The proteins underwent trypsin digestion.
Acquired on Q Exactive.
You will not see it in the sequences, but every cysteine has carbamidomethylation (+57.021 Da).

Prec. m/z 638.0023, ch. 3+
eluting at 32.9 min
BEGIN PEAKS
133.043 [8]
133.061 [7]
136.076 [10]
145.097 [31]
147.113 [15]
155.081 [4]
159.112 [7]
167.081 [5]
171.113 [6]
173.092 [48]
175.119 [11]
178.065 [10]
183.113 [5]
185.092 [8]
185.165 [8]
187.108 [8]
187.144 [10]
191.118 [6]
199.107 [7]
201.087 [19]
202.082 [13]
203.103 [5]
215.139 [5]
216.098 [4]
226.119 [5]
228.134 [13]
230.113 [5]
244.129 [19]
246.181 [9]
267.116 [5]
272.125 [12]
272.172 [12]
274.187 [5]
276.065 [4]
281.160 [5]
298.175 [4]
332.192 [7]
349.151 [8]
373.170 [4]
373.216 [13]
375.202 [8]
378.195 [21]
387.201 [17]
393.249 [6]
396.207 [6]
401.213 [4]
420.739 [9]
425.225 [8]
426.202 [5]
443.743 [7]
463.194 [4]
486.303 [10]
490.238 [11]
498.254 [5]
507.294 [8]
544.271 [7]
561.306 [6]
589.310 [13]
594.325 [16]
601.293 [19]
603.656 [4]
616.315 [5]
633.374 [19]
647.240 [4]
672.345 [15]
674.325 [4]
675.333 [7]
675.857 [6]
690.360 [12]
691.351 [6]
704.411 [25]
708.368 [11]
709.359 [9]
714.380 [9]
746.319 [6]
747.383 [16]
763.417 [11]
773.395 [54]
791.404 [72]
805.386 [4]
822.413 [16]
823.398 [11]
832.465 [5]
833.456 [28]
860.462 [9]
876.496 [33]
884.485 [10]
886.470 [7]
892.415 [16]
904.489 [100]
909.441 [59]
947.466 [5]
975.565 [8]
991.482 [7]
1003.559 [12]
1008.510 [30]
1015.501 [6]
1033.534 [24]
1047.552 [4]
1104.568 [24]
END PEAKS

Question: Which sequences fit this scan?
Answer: FRGEVTTIVSNNSNFVK
Estimated probability: 0.99
Alternative assignments: -

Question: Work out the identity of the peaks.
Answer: {"147.113": "y(1)+ +K", "246.181": "y(2)+ +V", "393.249": "y(3)+ +F", "507.294": "y(4)+ +N", "594.325": "y(5)+ +S", "708.368": "y(6)+ +N", "822.413": "y(7)+ +N", "909.441": "y(8)+ +S", "1008.510": "y(9)+ +V", "561.306": "y(10)++ +I", "490.238": "b(4)+", "589.310": "b(5)+ +V", "690.360": "b(6)+ +T", "791.404": "b(7)+ +T", "396.207": "b(7)++", "904.489": "b(8)+ +I", "1003.559": "b(9)+ +V", "805.386": "y(7)-NH3+", "892.415": "y(8)-NH3+", "991.482": "y(9)-NH3+", "1104.568": "y(10)-NH3+", "672.345": "b(6)-H2O+", "773.395": "b(7)-H2O+", "387.201": "b(7)-H2O++", "886.470": "b(8)-H2O+", "443.743": "b(8)-H2O++", "876.496": "a(8)+", "975.565": "a(9)+", "159.112": "VS-CO internal", "185.092": "TT-H2O internal", "187.108": "VS internal", "187.144": "TI-CO internal", "202.082": "SN internal", "203.103": "TT internal", "215.139": "TI internal", "349.151": "SNF internal", "463.194": "NSNF internal"}

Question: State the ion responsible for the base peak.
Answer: m/z 904.489 is due to b(8)+, that is, the first 8 residues (FRGEVTTI), charge 1+.